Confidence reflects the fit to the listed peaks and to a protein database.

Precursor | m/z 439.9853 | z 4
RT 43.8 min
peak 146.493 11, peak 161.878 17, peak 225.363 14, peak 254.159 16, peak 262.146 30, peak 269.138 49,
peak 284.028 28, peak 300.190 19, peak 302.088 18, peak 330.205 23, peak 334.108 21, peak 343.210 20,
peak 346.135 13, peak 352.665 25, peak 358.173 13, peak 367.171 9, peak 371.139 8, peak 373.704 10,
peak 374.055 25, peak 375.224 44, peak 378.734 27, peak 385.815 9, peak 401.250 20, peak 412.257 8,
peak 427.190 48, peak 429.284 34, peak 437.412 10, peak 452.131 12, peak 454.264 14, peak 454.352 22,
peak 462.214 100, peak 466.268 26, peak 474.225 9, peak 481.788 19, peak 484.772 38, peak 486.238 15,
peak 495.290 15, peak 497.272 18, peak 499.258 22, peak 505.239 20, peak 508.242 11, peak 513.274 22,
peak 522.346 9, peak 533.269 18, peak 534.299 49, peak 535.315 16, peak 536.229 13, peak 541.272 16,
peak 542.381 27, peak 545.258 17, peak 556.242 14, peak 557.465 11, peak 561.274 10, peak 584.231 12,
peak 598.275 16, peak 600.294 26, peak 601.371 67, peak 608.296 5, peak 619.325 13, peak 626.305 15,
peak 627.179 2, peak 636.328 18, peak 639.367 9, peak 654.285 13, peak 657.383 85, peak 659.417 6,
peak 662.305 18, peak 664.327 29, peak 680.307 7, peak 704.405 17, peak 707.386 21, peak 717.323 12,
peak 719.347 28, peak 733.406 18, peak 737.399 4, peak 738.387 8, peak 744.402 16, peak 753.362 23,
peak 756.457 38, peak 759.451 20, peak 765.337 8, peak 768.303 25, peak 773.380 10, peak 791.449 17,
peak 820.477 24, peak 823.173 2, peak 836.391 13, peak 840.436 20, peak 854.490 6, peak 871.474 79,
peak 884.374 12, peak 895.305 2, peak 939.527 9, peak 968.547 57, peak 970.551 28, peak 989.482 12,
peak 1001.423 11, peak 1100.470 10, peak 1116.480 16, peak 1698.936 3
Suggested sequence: VEGEM(+15.99)KVPDVDIKGPK - 90%
PTMs: oxidation on M5
Elemental formula: C76H129N19O26S
Mass error: +2.5 ppm
Matched intensity: 22%
Backbone bonds with an ion: 7 of 15
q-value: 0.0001
Taxon: Homo sapiens
Order not shown by the fragments: V1-K6, D11-I12, G14-K16
Assigned peaks: 657.383 y6 | 871.474 y8 | 968.547 y9 | 534.299 y10(2+) | 484.772 y9(2+) | 756.457 y7 | 429.284 y4 | 378.734 y7(2+) | 486.238 b13(3+) | 639.367 y6-18 | 412.257 y4-17

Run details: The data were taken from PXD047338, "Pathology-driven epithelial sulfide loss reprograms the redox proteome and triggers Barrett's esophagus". Species sampled: Homo sapiens. Experimental condition: material: esophageal biopsy. The sample was digested using trypsin. Measured on timsTOF Pro 2.